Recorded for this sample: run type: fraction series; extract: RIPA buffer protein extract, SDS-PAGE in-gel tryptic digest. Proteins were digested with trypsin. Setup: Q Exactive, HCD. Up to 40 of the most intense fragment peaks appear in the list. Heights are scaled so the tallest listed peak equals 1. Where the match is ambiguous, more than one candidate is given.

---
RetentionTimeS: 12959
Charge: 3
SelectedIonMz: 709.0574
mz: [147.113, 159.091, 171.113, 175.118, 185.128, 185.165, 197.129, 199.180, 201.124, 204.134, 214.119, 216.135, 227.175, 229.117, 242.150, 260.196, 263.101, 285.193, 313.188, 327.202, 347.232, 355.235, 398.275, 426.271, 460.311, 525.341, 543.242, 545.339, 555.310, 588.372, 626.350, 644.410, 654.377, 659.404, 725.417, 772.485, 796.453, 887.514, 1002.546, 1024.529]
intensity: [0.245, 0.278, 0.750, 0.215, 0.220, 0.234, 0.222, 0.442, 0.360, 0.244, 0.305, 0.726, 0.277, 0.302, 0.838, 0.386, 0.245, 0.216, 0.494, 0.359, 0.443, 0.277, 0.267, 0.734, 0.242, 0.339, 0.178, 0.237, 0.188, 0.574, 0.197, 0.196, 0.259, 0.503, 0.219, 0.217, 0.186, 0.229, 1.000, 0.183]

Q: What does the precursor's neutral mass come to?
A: It comes to 2124.150 Da, via (m/z − 1.00728) × 3.

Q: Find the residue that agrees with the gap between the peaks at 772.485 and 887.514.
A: A difference of 115.029 is observed; it matches aspartate (D), residue mass 115.027.

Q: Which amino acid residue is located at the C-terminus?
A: L/I, that is, leucine or isoleucine.

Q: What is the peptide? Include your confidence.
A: VAAALVEAANNVDDLAGALSKL
Chance of being right: 0.99

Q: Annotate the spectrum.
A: 171.11 b2 | 185.13 AL internal | 201.12 LS internal | 214.12 NV internal | 216.14 SK internal | 229.12 VE internal | 242.15 b3 | 260.20 y2 | 285.19 a4 | 313.19 b4 | 327.20 AAAL internal | 347.23 y3 | 355.24 AALV internal | 398.28 a5 | 426.27 b5 | 460.31 y4 | 525.34 b6 | 588.37 y6 | 654.38 b7 | 659.40 y7 | 725.42 b8 | 772.49 y8 | 796.45 b9 | 887.51 y9 | 1002.55 y10 | 1024.53 b11

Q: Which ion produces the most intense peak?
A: m/z 1002.546: y10, the last 10 residues (DDLAGALSKL), charge 1+.

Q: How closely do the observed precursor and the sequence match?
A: The error is +3.6 ppm, given a calculated m/z of 709.0548.

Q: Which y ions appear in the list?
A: y2, y3, y4, y6, y7, y8, y9 and y10.